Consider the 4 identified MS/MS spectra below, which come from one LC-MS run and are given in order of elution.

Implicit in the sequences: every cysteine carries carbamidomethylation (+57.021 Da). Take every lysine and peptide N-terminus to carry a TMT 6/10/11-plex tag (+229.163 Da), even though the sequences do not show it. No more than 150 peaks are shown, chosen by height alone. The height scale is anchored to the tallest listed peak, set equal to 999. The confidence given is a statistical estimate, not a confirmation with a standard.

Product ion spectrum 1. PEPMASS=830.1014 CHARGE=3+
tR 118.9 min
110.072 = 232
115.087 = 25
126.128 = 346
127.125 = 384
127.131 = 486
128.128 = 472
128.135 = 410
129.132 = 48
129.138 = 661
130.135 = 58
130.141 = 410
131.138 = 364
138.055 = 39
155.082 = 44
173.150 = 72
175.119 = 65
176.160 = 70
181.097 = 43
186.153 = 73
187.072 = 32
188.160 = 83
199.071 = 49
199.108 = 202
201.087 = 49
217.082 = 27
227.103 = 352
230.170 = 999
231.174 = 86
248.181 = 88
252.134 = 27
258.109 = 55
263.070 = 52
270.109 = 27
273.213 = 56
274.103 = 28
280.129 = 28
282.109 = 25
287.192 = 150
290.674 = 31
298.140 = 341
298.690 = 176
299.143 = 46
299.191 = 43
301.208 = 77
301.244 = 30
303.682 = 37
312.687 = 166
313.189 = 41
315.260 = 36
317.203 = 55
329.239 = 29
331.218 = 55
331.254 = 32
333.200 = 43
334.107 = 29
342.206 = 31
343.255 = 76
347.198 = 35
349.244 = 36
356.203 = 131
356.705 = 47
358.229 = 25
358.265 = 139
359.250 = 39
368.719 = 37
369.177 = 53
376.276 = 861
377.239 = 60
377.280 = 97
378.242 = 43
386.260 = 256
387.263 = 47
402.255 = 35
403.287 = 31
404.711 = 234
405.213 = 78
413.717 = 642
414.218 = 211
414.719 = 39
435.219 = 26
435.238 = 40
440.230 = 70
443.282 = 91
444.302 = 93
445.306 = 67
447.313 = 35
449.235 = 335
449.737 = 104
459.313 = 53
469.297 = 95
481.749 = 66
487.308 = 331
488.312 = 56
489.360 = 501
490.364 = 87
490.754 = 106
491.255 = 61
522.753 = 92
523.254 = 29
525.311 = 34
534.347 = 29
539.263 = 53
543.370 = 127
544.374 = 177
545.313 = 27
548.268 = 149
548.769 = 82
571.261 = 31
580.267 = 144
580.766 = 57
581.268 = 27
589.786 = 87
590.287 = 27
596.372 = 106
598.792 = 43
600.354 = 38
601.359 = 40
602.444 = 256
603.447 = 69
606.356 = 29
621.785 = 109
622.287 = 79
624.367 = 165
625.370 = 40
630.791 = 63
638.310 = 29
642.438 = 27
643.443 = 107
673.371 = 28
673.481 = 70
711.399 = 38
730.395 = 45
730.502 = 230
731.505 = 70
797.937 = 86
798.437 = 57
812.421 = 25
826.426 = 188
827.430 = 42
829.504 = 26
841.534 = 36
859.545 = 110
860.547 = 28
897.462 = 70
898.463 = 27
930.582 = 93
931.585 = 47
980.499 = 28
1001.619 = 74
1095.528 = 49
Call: GVTHSDAM[+15.9949]DTPEAAEGALLK isolated at M+1
Match probability: 99%
Also possible: n/a
Explained peaks:
y1: 376.276
y2: 489.360
y3: 602.444
y4: 673.481
y5: 730.502
y6: 859.545
y7: 930.582
y8: 1001.619
b1: 287.192
b2: 386.260
b3: 487.308
b4: 624.367
b4++: 312.687
b5: 711.399
b5++: 356.203
b6: 826.426
b6++: 413.717
b7: 897.462
b7++: 449.235
b8++: 522.753
b9++: 580.267
b10++: 630.791
y1-NH3: 359.250
y6-H2O: 841.534
b3-H2O: 469.297
b4-H2O: 606.356
b4-H2O++: 303.682
b5-H2O++: 347.198
b6-H2O++: 404.711
b7-H2O++: 440.230
b8-CH4SO: 980.499
b9-CH4SO: 1095.528
b9-H2O++: 571.261
b10-H2O++: 621.785
a2: 358.265
a3: 459.313
a4: 596.372
a6: 798.437
int TP-H2O: 181.097
int DA: 187.072
int DT-H2O: 199.071
int TP: 199.108
int EA: 201.087
int DT: 217.082
int PE: 227.103
int AEG: 258.109
int M[+15.9949]D: 263.070
int SDA: 274.103
int PEA-H2O: 280.129
int PEA: 298.140
int DAM[+15.9949]: 334.107
int PEAA: 369.177
immonium H: 110.072
tag ion: 230.170
reporter ion: 126.128
reporter ion: 127.125
reporter ion: 127.131
reporter ion: 128.128
reporter ion: 128.135
reporter ion: 129.132
reporter ion: 129.138
reporter ion: 130.135
reporter ion: 130.141
reporter ion: 131.138
tag ion iso1: 231.174
int PEA iso1: 299.143
b4++ iso1: 313.189
b5++ iso1: 356.705
y1 iso1: 377.280
b2 iso1: 387.263
b6-H2O++ iso1: 405.213
b6++ iso1: 414.218
b6++ iso2: 414.719
b7++ iso1: 449.737
b3 iso1: 488.312
y2 iso1: 490.364
b8++ iso1: 523.254
b9++ iso1: 580.766
b9++ iso2: 581.268
y3 iso1: 603.447
b10-H2O++ iso1: 622.287
b4 iso1: 625.370
y5 iso1: 731.505
b6 iso1: 827.430
y6 iso1: 860.547
b7 iso1: 898.463
y7 iso1: 931.585

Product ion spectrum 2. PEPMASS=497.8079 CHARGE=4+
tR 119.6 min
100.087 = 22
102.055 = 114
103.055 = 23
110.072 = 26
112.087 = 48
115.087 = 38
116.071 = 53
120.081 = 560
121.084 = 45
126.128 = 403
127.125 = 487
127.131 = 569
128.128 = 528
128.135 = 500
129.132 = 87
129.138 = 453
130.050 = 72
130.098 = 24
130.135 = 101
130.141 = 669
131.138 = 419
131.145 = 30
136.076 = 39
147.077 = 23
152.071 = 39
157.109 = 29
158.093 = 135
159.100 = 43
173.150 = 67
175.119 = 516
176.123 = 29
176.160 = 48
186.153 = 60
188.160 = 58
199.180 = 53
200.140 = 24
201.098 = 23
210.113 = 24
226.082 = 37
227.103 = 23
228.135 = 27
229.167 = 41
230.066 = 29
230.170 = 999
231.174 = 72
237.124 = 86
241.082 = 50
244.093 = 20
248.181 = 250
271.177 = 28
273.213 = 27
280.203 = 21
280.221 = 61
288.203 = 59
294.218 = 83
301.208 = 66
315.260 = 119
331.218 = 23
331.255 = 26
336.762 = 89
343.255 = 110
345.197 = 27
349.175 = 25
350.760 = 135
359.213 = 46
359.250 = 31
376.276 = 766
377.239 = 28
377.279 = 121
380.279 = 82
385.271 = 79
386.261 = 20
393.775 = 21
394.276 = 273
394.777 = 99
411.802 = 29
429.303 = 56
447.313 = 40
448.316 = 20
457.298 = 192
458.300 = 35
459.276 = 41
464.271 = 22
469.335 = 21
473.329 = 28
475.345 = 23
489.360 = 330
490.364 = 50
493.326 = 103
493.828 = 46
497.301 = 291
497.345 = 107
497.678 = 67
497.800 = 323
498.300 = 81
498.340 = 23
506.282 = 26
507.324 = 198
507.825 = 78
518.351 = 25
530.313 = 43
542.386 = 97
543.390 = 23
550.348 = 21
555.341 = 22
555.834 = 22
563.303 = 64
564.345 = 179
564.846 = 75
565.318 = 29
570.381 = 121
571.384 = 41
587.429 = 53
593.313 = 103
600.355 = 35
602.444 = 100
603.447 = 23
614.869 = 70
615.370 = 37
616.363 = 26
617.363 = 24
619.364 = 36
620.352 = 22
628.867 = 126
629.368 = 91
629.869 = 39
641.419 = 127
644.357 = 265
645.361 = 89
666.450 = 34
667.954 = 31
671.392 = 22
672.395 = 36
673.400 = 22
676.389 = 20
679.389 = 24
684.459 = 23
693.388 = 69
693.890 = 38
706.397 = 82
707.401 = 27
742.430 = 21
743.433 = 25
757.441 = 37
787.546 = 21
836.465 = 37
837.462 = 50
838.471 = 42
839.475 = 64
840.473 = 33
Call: KLSPENEELLK isolated at M+1
Match probability: 99%
Also possible: n/a
Explained peaks:
y1: 376.276
y2: 489.360
y3: 602.444
y9++: 644.357
b1: 587.429
b1++: 294.218
b2++: 350.760
b3: 787.546
b3++: 394.276
b5++: 507.324
b6++: 564.345
b7++: 628.867
b8++: 693.388
y1-NH3: 359.250
b3-H2O++: 385.271
b6-H2O++: 555.341
b6-NH3++: 555.834
b7-NH3++: 620.352
immonium E: 102.055
tag ion: 230.170
reporter ion: 126.128
reporter ion: 127.125
reporter ion: 127.131
reporter ion: 128.128
reporter ion: 128.135
reporter ion: 129.132
reporter ion: 129.138
reporter ion: 130.135
reporter ion: 130.141
reporter ion: 131.138
reporter ion: 131.145
tag ion iso1: 231.174
y1 iso1: 377.279
b3++ iso1: 394.777
y2 iso1: 490.364
b5++ iso1: 507.825
b6++ iso1: 564.846
y3 iso1: 603.447
b7++ iso1: 629.368
b7++ iso2: 629.869
b8++ iso1: 693.890

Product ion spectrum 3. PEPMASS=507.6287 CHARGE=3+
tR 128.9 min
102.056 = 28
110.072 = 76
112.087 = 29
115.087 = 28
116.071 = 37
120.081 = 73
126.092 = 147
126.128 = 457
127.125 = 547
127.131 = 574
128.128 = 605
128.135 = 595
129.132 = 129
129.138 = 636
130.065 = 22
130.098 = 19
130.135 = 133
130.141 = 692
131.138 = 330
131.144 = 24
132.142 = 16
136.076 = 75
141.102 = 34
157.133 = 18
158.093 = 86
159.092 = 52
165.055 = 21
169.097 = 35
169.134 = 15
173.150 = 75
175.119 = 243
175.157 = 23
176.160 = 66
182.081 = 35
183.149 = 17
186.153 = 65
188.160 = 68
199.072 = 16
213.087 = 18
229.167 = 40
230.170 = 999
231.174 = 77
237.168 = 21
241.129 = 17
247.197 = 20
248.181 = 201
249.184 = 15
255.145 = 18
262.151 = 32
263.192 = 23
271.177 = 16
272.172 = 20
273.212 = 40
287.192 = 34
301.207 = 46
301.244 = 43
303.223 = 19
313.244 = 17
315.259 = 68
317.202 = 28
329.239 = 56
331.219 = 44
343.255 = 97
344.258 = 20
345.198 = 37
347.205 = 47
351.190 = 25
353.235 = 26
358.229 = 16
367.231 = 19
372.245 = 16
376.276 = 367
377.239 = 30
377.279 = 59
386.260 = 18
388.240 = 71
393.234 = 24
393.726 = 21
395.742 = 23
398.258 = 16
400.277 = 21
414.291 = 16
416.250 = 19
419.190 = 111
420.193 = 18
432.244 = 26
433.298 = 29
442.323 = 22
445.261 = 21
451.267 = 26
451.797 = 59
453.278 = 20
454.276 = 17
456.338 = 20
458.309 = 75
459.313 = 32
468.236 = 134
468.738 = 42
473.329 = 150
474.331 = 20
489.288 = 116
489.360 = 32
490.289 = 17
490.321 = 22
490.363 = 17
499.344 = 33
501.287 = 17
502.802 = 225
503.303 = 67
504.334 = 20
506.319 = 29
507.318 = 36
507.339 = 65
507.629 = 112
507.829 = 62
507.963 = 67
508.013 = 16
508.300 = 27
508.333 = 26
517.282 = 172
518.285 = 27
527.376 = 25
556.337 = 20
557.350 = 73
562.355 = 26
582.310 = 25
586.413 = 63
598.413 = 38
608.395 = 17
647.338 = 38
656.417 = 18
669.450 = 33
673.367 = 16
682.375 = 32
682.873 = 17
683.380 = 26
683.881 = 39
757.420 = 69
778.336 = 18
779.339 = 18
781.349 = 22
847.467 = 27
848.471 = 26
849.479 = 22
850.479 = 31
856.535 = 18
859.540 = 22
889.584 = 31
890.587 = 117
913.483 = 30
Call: TGEPALDLPK + a sodium ion in place of a proton (+21.982 Da) (site open)
Match probability: 90%
Also possible: n/a
Explained peaks:
y1: 376.276
y2: 473.329
y2++: 237.168
y3: 586.413
y6++: 454.276
y7++: 502.802
b1: 331.219
b2: 388.240
b3: 517.282
a1: 303.223
a3: 489.288
p+++: 507.629
int PALD[+21.9819]: 419.190
immonium E: 102.056
tag ion: 230.170
reporter ion: 126.128
reporter ion: 127.125
reporter ion: 127.131
reporter ion: 128.128
reporter ion: 128.135
reporter ion: 129.132
reporter ion: 129.138
reporter ion: 130.135
reporter ion: 130.141
reporter ion: 131.138
reporter ion: 131.144
reporter ion iso1: 132.142
tag ion iso1: 231.174
y1 iso1: 377.279
int PALD[+21.9819] iso1: 420.193
y2 iso1: 474.331
a3 iso1: 490.289
y7++ iso1: 503.303
p+++ iso1: 507.963
p+++ iso2: 508.300
b3 iso1: 518.285

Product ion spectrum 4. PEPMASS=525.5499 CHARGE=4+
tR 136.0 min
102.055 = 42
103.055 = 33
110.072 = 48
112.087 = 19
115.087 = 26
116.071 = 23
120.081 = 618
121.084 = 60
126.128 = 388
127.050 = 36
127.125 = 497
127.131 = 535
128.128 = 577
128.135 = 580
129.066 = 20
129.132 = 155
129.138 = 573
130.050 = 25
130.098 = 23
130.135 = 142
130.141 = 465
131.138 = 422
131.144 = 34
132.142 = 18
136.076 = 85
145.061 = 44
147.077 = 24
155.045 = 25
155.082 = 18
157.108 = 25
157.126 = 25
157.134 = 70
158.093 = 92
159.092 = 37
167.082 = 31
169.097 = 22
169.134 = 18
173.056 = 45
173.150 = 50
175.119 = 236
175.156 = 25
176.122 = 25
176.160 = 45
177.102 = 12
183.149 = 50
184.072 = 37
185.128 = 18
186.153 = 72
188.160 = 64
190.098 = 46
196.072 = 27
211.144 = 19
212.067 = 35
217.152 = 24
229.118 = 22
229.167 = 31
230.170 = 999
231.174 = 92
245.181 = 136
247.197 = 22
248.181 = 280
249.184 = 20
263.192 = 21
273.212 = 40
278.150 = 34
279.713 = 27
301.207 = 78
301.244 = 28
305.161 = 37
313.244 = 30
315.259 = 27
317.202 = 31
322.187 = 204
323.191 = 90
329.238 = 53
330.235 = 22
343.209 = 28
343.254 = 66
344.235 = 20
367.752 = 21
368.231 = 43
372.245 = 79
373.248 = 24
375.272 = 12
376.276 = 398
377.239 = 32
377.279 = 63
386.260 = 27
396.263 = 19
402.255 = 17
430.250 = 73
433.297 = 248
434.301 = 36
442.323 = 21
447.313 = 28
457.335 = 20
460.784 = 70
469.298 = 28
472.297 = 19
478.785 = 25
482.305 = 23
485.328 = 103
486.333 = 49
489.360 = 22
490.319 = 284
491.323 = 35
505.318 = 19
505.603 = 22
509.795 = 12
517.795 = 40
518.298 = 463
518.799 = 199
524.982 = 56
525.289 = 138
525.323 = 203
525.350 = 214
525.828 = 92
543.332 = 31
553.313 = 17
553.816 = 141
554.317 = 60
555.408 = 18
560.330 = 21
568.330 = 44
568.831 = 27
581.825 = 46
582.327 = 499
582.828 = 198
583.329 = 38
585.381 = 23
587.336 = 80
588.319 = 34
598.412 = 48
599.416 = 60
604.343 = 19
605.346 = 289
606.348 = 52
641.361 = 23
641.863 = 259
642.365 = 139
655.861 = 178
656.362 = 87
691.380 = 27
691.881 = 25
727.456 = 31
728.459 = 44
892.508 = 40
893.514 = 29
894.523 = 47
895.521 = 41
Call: FKGEDAGFAIN[+0.9840]GGK
Match probability: 90%
Also possible: n/a
Explained peaks:
y1: 376.276
y2: 433.297
y2++: 217.152
y3: 490.319
y4: 605.346
b1: 377.239
b2++: 367.752
b3++: 396.263
b4++: 460.784
b5++: 518.298
b6++: 553.816
b7++: 582.327
b8++: 655.861
b9++: 691.380
y4-H2O: 587.336
y4-NH3: 588.319
immonium E: 102.055
immonium F: 120.081
tag ion: 230.170
reporter ion: 126.128
reporter ion: 127.125
reporter ion: 127.131
reporter ion: 128.128
reporter ion: 128.135
reporter ion: 129.132
reporter ion: 129.138
reporter ion: 130.135
reporter ion: 130.141
reporter ion: 131.138
reporter ion: 131.144
immonium F iso1: 121.084
reporter ion iso1: 132.142
tag ion iso1: 231.174
y1 iso1: 377.279
y2 iso1: 434.301
y3 iso1: 491.323
b5++ iso1: 518.799
b6++ iso1: 554.317
b7++ iso1: 582.828
b7++ iso2: 583.329
y4 iso1: 606.348
b8++ iso1: 656.362
b9++ iso1: 691.881

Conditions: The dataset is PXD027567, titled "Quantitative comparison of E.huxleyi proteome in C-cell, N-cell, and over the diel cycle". Species of origin: Emiliania huxleyi. Digestion of the proteins employed trypsin. Run on Q Exactive HF, fragmented with HCD.